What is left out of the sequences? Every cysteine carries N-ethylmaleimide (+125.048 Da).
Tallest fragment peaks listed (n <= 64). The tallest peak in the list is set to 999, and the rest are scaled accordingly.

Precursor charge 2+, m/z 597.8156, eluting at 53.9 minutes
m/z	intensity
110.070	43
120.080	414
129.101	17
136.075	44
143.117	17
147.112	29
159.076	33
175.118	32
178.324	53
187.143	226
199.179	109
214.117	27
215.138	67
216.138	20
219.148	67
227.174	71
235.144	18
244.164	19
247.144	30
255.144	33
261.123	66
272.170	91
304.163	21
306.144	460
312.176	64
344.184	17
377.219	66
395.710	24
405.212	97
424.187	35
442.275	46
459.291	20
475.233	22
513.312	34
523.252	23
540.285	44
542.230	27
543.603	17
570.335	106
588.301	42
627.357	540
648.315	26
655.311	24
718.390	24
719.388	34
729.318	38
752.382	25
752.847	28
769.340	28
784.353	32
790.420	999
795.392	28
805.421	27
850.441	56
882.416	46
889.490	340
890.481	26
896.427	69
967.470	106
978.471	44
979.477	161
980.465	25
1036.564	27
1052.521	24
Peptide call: TGFVYGGAGLPR, probability 99%
PTMs: none | Molecular formula: C55H83N15O15 | Calculated monoisotopic mass: 1193.6193 Da | Error: -2.2 ppm | Matched intensity: 64% | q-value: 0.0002 | Neutral mass: 1193.617 Da
Interpreted peaks:
120.080 immonium F
136.075 immonium Y
159.076 b(2)
175.118 y(1)
219.148 internal FV-CO
247.144 internal FV
255.144 y(2)-NH3
272.170 y(2)
304.163 internal GFV
306.144 b(3)
377.219 a(4)
395.710 y(8)(2+)
405.212 b(4)
442.275 y(4)
513.312 y(5)
570.335 y(6)
627.357 y(7)
790.420 y(8)
889.490 y(9)
1036.564 y(10)

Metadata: The study covers Yarrowia lipolytica and Rhodotorula toruloides. Recorded for this sample: strain: IFO0880; material: cells; method: label-free data-dependent acquisition, Orbitrap Fusion Lumos. The digestion used trypsin. Fragmented using HCD.